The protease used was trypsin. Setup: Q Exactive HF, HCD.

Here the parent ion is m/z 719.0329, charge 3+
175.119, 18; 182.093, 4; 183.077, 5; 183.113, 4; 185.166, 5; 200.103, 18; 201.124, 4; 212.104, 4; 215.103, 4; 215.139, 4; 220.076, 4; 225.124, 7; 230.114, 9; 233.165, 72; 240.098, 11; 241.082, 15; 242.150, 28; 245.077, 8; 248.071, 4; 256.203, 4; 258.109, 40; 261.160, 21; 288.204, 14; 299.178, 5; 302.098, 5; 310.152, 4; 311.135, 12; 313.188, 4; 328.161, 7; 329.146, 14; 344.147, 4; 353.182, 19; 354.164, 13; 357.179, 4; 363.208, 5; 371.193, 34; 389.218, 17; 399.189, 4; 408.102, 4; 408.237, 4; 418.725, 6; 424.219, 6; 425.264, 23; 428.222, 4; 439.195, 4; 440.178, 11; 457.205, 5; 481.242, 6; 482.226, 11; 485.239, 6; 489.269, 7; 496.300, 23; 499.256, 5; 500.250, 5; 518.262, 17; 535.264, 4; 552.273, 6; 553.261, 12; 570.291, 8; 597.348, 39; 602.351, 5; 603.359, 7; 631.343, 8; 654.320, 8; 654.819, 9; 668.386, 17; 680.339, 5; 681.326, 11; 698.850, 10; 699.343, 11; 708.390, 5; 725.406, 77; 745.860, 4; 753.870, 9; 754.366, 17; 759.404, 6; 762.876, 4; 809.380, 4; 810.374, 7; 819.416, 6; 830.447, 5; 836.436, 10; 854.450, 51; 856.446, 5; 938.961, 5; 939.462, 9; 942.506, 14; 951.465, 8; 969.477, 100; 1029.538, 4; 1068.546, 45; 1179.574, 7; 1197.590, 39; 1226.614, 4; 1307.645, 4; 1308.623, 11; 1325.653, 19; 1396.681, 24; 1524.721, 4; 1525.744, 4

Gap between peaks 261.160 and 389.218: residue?
The peaks are 128.058 apart, matching glutamine (Q) with residue mass 128.059.

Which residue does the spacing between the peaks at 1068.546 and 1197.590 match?
The match is glutamate (E): gap 129.044, residue mass 129.043.

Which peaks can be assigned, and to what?
y1 +R	175.12
y2 +L	288.20
y3 +H	425.26
y4 +A	496.30
y5 +T	597.35
y5²⁺	299.18
y6 +A	668.39
y7 +G	725.41
y7²⁺	363.21
y8 +E	854.45
y9 +D	969.48
y9²⁺	485.24
y10 +V	1068.55
y11 +E	1197.59
y12 +Q	1325.65
y13 +A	1396.68
y13²⁺	698.85
y14²⁺ +Q	762.88
y15²⁺ +L	819.42
b2 +FL	261.16
b3 +Q	389.22
b4 +E	518.26
b5 +L	631.34
b6 +Q	759.40
b7 +A	830.45
y3-NH3	408.24
y8-H2O	836.44
y8-H2O²⁺	418.73
y9-H2O	951.47
y11-H2O	1179.57
y12-H2O	1307.65
y12-NH3	1308.62
y12-H2O²⁺	654.32
y12-NH3²⁺	654.82
y14-H2O²⁺	753.87
y14-NH3²⁺	754.37
y17-H2O²⁺	938.96
y17-NH3²⁺	939.46
b4-H2O	500.25
a2	233.17
int. QA	200.10
int. GAT-H2O	212.10
int. VD	215.10
int. GAT	230.11
int. QE-H2O	240.10
int. LQ	242.15
int. DE	245.08
int. QE	258.11
int. DEG	302.10
int. TAH	310.15
int. AQE-H2O	311.14
int. LQA	313.19
int. QAQ	328.16
int. AQE	329.15
int. EVD	344.15
int. LQE-H2O	353.18
int. QEV	357.18
int. LQE	371.19
int. QAQE	457.21
int. QELQ	499.26

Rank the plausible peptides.
1) FLQELQAQEVDEGATAHLR (0.99)
Likely interfering peptide: C(+57.02)SC(+57.02)SPGWIGDGIK (2+), giving b2 248.07, b3 408.10, y5 489.27, y6 602.35, y9 942.51, y10 1029.54